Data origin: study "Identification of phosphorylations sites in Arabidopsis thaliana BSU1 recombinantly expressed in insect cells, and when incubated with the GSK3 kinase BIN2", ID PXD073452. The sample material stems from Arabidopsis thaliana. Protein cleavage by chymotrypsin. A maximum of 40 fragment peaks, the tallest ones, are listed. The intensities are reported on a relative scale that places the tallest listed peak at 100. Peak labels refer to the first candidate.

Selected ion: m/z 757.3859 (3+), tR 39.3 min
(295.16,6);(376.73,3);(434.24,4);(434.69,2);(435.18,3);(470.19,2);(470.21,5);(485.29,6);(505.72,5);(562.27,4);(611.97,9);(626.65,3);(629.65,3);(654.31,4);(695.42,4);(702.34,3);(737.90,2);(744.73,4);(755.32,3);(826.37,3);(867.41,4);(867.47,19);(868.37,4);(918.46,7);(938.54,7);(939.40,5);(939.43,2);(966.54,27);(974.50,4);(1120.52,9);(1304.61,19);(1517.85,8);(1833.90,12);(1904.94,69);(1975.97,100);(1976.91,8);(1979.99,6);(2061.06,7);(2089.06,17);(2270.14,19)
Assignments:
| m/z | ion |
|---|---|
| 295.16 | y(2) |
| 376.73 | b(7)²⁺ |
| 434.24 | b(8)²⁺ |
| 485.29 | b(4) |
| 695.42 | b(6) |
| 702.34 | y(13)²⁺ |
| 867.47 | b(8) |
| 938.54 | a(9) |
| 966.54 | b(9) |
| 1120.52 | y(10) |
| 1304.61 | y(12) |
| 1833.90 | b(17) |
| 1904.94 | b(18) |
| 1975.97 | b(19) |
| 2061.06 | a(20) |
| 2089.06 | b(20) |
| 2270.14 | parent |
Peptide call: TRLNPIGDVPSPRAC(+47.98)HAAALY [0.80]